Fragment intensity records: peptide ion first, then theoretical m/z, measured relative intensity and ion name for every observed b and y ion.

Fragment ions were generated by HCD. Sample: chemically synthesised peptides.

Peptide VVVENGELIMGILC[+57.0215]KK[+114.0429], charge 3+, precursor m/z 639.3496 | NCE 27
[199.144,590] "b2",
[261.156,70] "y1",
[298.213,80] "b3",
[331.686,60] "y4++",
[388.228,30] "y5++",
[389.251,80] "y2",
[416.739,40] "y6++",
[427.255,30] "b4",
[482.259,200] "y7++",
[538.801,30] "y8++",
[541.298,20] "b5",
[549.281,350] "y3",
[662.365,420] "y4",
[688.375,60] "y11++",
[727.362,140] "b7",
[745.397,220] "y12++",
[775.449,90] "y5",
[809.918,270] "y13++",
[828.447,40] "b15++",
[832.471,710] "y6",
[840.446,310] "b8",
[859.452,1000] "y14++",
[908.987,130] "y15++",
[953.530,110] "b9",
[963.511,690] "y7",
[1076.595,240] "y8",
[1141.592,60] "b11",
[1189.680,120] "y9",
[1375.744,40] "y11",
[1489.786,40] "y12"

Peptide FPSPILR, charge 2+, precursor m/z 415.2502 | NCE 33
[175.119,190] "y1",
[245.128,120] "b2",
[249.674,270] "y4++",
[288.203,80] "y2",
[293.190,20] "y5++",
[332.160,30] "b3",
[341.716,150] "y6++",
[401.287,130] "y3",
[498.340,1000] "y4",
[585.372,890] "y5",
[682.425,400] "y6"

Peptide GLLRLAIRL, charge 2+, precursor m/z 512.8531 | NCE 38
[132.102,250] "y1",
[171.113,375] "b2",
[288.203,250] "y2",
[427.800,125] "y7++",
[440.298,375] "b4",
[447.306,500] "b8++",
[472.324,1000] "y4",
[585.408,1000] "y5",
[624.419,1000] "b6",
[737.503,875] "b7"